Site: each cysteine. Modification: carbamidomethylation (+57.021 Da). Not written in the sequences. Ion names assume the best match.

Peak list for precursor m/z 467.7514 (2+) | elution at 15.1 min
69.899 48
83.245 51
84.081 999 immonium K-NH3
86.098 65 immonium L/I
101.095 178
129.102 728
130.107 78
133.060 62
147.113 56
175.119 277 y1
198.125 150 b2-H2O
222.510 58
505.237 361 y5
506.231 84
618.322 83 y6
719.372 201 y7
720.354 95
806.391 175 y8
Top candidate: KSTIGTGDR, probability 99%
Modified residues: none
Calculated monoisotopic mass: 933.4880 Da
Share of listed intensity explained: 62%
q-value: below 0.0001
Protein match: Peptide chain release factor 1 (prfA, Q04KR4)
Location: 296-304
Neutral mass: 933.488 Da

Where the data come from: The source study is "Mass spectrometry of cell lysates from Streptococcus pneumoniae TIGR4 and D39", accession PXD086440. Species listed for the study: Streptococcus pneumoniae TIGR4 and Streptococcus pneumoniae D39. Experimental condition: strain: D39; genotype: wild type; material: cell lysate; extract: size-exclusion fractions 4-5, >10 kDa, SDS-PAGE band. Digestion enzyme: trypsin. The data come from Q Exactive HF.